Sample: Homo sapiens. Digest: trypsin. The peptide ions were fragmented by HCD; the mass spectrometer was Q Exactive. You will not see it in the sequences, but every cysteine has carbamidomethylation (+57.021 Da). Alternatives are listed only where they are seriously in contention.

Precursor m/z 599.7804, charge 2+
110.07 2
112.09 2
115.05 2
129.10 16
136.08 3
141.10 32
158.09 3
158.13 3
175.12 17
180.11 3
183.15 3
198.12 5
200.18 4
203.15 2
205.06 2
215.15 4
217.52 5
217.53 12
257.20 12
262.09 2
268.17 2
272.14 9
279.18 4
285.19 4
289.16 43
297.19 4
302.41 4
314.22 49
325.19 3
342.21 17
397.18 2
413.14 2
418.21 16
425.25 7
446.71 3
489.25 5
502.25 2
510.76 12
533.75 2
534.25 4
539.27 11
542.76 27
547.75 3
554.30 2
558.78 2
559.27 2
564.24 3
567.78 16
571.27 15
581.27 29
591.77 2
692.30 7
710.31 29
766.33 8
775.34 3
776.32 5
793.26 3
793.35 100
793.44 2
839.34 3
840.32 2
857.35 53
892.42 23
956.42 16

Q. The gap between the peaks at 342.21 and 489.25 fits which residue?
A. The step is 147.04; methionine (M) with oxidation has residue mass 147.04 and matches it.

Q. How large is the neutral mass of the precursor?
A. Neutral mass: 1197.546 Da; formula: (m/z − 1.00728) × 2.

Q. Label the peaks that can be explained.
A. 175.12 = y1 +R, 289.16 = y2 +N, 418.21 = y3 +E, 581.27 = y4 +Y, 710.31 = y5 +E, 857.35 = y6 +M[Oxidation], 956.42 = y7 +V, 342.21 = b2 +K[GG]V, 489.25 = b3 +M[Oxidation], 158.09 = y1-NH3, 272.14 = y2-NH3, 564.24 = y4-NH3, 692.30 = y5-H2O, 793.35 = y6-CH4SO, 839.34 = y6-H2O, 840.32 = y6-NH3, 892.42 = y7-CH4SO, 325.19 = b2-NH3, 425.25 = b3-CH4SO, 554.30 = b4-CH4SO, 215.15 = a1, 314.22 = a2, 567.78 = precursor-CH4SO++, 112.09 = immonium R-NH3, 136.08 = immonium Y

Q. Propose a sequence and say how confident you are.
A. {"K[GG]VM[Oxidation]EYENR": 0.99}

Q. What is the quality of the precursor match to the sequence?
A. Theory gives m/z 599.7797; the error is then +1.2 ppm.

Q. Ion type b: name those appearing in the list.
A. b2 and b3.

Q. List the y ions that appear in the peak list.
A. y1, y2, y3, y4, y5, y6 and y7.